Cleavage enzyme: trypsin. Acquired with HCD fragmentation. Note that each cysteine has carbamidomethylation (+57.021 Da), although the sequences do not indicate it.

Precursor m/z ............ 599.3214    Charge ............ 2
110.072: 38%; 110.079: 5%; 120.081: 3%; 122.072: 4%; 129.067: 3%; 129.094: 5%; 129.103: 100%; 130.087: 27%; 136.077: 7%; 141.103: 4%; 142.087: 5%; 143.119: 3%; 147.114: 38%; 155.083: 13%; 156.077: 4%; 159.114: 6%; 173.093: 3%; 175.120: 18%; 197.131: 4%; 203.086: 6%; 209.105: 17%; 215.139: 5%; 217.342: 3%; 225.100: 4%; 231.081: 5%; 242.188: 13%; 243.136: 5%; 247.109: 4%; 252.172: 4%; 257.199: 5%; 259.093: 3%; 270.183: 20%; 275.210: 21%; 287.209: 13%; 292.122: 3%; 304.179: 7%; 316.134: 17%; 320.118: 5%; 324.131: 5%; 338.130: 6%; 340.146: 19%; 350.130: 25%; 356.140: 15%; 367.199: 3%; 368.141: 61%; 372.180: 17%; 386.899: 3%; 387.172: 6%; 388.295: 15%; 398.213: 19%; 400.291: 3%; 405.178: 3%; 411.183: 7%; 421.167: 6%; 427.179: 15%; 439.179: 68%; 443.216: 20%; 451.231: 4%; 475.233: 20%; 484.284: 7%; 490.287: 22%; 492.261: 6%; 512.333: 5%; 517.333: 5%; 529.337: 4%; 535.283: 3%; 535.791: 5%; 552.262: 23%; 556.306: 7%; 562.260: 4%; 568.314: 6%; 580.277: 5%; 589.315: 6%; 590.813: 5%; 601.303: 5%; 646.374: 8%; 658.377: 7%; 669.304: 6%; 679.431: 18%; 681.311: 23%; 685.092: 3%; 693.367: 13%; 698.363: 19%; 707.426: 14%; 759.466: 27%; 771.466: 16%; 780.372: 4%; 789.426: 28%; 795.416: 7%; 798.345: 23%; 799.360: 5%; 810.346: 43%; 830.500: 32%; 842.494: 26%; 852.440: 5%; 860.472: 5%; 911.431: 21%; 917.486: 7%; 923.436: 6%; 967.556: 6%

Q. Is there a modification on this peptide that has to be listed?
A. Yes, report acetylation on the N-terminus.

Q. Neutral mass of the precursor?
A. 1196.628 Da, found by subtracting 1.00728 from the m/z and multiplying the difference by 2.

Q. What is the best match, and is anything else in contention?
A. [Acetyl]-MGHALEEIKK 0.99

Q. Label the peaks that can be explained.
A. 129.103 -> y1-H2O; 439.179 -> b4; 368.141 -> b3; 810.346 -> b7; 110.072 -> immonium H; 147.114 -> y1; 830.500 -> y7; 759.466 -> y6; 130.087 -> y1-NH3; 350.130 -> b3-H2O; 681.311 -> b6; 552.262 -> b5; 275.210 -> y2; 443.216 -> int(ALEE); 340.146 -> a3; 372.180 -> int(LEE); 388.295 -> y3; 646.374 -> y5; 411.183 -> a4; 484.284 -> y8^2+; 421.167 -> b4-H2O; 923.436 -> b8; 203.086 -> a2; 967.556 -> y8; 257.199 -> y2-H2O; 517.333 -> y4; 231.081 -> b2; 590.813 -> precursor-NH3^2+; 451.231 -> int(HALE)

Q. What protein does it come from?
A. KH domain-containing, RNA-binding, signal transduction-associated protein 3 (KHDRBS3, O75525), residues 144 to 153.